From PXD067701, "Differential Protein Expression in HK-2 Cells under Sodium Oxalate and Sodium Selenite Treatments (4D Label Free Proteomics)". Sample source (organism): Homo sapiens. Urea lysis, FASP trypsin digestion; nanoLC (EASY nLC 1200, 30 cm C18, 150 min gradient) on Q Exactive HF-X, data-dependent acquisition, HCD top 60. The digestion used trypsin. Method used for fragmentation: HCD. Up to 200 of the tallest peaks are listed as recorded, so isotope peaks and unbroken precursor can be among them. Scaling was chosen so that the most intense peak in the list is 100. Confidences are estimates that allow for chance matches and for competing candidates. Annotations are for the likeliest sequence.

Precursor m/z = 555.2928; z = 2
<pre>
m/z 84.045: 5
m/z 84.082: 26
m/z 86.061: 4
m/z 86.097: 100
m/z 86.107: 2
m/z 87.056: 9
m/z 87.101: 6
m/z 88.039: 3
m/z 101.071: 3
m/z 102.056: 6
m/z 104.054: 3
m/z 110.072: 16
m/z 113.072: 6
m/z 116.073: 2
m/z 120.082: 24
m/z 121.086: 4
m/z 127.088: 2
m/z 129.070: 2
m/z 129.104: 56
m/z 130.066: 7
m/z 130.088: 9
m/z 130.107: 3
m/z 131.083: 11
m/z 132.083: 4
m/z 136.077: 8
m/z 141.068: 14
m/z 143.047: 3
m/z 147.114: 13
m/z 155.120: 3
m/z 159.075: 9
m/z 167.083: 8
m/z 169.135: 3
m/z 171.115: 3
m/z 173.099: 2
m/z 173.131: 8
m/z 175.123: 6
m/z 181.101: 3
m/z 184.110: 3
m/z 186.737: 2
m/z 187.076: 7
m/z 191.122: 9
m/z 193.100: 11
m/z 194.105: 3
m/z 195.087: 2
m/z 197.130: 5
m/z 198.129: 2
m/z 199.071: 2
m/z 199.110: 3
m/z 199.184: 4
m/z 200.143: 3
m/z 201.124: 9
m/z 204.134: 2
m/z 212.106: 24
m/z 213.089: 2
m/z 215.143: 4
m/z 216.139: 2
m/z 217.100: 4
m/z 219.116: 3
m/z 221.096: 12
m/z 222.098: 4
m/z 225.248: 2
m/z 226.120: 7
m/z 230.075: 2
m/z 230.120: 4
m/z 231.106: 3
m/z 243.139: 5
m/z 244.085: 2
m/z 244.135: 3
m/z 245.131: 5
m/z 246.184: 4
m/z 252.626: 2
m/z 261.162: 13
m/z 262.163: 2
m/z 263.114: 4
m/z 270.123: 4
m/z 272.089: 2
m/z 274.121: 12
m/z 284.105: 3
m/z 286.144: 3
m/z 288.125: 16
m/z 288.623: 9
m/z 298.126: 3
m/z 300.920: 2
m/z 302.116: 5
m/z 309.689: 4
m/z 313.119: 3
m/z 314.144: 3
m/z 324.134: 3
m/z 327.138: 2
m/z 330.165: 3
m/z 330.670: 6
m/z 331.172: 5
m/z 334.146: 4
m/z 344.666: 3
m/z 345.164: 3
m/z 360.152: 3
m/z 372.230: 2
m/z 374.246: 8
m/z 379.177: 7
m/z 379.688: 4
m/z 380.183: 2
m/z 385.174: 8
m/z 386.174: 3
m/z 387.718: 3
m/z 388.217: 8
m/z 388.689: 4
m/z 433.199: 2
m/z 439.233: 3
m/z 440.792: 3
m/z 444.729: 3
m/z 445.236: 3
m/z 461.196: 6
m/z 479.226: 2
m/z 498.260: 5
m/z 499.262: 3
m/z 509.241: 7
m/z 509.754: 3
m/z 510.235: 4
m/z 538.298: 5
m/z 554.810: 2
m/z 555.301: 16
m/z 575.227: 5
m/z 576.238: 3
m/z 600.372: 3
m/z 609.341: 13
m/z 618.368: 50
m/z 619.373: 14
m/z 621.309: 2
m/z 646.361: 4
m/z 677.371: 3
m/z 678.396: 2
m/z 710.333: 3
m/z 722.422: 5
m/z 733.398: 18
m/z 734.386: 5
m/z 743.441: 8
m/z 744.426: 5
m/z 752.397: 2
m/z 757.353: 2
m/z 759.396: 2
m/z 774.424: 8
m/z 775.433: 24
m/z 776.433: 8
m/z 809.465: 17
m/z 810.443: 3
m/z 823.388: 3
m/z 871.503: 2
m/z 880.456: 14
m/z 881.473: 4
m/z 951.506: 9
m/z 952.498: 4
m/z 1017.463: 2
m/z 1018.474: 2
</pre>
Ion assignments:
m/z 147.114: y1 +K
m/z 204.134: y2 +G
m/z 374.246: y4 +LG
m/z 261.162: y5 2+ +F
m/z 618.368: y6 +P
m/z 309.689: y6 2+
m/z 733.398: y7 +D
m/z 951.506: y9 +AF
m/z 159.075: b2 +GT
m/z 230.120: b3 +A
m/z 129.104: y1-H2O
m/z 130.088: y1-NH3
m/z 244.135: y3-NH3
m/z 141.068: b2-H2O
m/z 212.106: b3-H2O
m/z 131.083: a2
m/z 334.146: int AFD
m/z 84.082: imm(K-NH3)
m/z 86.097: imm(L/I)
m/z 88.039: imm(D)
m/z 120.082: imm(F)
m/z 87.101: imm(L/I) isotope
m/z 121.086: imm(F) isotope
m/z 130.107: y1-H2O isotope
m/z 619.373: y6 isotope
Peptide: GTAFDPFLGGK
Confidence in the match: 99%
PTMs: none
Calculated monoisotopic mass: 1108.5553 Da
Mass error: +14.2 ppm
Cleavages seen: 8 of 10
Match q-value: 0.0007
Protein match: Heat shock protein 105 kDa (HSPH1, Q92598)
Residues: 224-234
Peptide ends: one end was not made by the enzyme
Order taken from the database: G1-T2, L8-G9